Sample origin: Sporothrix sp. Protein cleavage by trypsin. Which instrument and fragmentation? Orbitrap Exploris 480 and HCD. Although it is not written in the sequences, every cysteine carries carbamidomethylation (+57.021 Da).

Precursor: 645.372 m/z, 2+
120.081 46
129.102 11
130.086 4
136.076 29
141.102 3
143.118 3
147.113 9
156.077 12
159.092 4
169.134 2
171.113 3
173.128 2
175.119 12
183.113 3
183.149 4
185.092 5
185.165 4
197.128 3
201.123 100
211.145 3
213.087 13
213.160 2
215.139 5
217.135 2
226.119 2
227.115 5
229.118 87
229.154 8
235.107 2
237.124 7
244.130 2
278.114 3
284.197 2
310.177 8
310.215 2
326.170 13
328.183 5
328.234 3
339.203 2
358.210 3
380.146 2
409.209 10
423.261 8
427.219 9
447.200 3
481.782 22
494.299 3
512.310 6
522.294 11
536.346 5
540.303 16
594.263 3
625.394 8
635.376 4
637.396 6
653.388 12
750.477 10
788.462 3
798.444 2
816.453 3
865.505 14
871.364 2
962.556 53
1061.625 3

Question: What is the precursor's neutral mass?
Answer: Multiplying (m/z − 1.00728) by 2 gives a neutral mass of 1288.729 Da.

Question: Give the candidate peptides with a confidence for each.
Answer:
1. DLVPDLTLLYK: 0.99

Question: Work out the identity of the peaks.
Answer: a2 (201.123), b2 (229.118), y8 (962.556), Y immonium (136.076), y8++ (481.782), internal PDLTL (540.303), y7 (865.505), internal PD (213.087), internal PDL (326.170), internal PDLTLL (653.388), y1-H2O (129.102), y6 (750.477), y1 (147.113), internal PDLT (427.219), y2 (310.177), y3 (423.261), y5 (637.396), y4 (536.346), internal PD-CO (185.092), internal LT (215.139), y1-NH3 (130.086), internal LV-CO (185.165), y9 (1061.625), internal VP (197.128), internal VP-CO (169.134), internal LV (213.160), internal LVP (310.215)

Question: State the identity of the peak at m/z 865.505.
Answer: Identity of m/z 865.505: y7 - the last 7 residues (DLTLLYK), charge 1+.

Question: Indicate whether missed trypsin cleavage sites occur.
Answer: No missed sites.

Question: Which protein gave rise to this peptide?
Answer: Succinate dehydrogenase [ubiquinone] iron-sulfur subunit, mitochondrial (SDH2, A0ABP0BL39, Sporothrix eucalyptigena), residues 157 to 167 (not unique: other genes encoding it, 1).